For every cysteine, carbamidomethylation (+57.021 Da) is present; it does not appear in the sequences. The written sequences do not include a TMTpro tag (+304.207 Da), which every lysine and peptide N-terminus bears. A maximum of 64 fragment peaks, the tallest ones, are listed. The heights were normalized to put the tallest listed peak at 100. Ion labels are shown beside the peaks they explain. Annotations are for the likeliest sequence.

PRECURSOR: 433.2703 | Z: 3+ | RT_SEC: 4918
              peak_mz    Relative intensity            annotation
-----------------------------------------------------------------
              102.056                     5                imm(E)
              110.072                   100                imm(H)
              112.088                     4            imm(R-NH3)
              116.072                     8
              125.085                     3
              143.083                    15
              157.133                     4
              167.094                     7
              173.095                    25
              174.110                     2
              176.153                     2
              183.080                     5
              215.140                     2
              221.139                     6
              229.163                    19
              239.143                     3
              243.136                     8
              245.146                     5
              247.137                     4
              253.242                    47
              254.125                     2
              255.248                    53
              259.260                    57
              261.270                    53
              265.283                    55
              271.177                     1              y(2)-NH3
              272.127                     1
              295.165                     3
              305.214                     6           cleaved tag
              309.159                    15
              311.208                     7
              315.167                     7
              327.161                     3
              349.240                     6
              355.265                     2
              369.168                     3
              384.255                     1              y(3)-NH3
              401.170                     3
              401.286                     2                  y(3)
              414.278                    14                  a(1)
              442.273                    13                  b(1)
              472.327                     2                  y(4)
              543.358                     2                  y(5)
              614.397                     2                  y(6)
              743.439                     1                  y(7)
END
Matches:
- HLEAAALLR - 99%
Modified residues: only the fixed ones
Formula: C52[13C]7H101N15[15N]2O15
Calculated monoisotopic mass: 1296.7839 Da
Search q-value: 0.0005

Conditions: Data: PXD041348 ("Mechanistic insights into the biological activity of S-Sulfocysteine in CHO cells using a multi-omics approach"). The sample is from Cricetulus griseus. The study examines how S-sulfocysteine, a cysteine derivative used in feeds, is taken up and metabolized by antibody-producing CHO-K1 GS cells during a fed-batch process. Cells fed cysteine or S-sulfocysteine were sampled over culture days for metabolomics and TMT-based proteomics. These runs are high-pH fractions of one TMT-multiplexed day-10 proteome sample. Conditions of this sample: run type: fraction series; strain: CHO-K1 GS; material: cells; extract: tryptic peptides, high pH reversed-phase fraction; fraction: fraction 3. Peptides were produced with trypsin as the protease. Which instrument? timsTOF Pro.